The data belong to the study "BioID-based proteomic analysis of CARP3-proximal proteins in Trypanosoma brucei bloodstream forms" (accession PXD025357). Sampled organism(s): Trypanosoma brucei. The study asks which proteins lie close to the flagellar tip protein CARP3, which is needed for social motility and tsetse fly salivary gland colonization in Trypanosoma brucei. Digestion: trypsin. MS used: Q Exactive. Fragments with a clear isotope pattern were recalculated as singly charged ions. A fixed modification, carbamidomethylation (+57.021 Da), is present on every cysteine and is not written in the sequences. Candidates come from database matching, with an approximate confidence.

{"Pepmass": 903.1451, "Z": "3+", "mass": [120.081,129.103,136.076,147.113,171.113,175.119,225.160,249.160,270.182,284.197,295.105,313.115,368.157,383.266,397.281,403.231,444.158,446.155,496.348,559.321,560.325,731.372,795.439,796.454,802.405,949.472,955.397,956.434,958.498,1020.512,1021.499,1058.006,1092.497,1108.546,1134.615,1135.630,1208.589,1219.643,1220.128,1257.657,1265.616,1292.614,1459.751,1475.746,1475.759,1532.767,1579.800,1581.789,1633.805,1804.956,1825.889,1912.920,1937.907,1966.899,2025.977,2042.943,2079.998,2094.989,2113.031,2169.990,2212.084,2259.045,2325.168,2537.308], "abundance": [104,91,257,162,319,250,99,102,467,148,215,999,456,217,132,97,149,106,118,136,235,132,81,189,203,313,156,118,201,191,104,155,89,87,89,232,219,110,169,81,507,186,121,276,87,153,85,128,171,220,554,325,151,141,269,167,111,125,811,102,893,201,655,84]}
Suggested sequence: VAVILVSAQHDDGVSNETIREDLVK, 0.90
Modifications: none
Elemental formula: C116H195N33O41
Calculated mass: 2706.4188 Da
Precursor error: -2.0 ppm
Bonds covered: 7 of 24
From protein: S-adenosylmethionine synthase (Tb06.30P15.610, Q586G3)
Position in protein: 191-215
Order not shown by the fragments: V1-A2, A8-V24
Fragment ions:
y1-H2O 129.103
y1 147.113
b2 171.113
b3 270.182
internal AVI 284.197
b4 383.266
internal AVIL 397.281
b5 496.348
y22++ 1219.643
y17-NH3 1937.907
y18 2025.977
y19-H2O 2094.989
y19 2113.031
y20 2212.084
y21 2325.168
y23 2537.308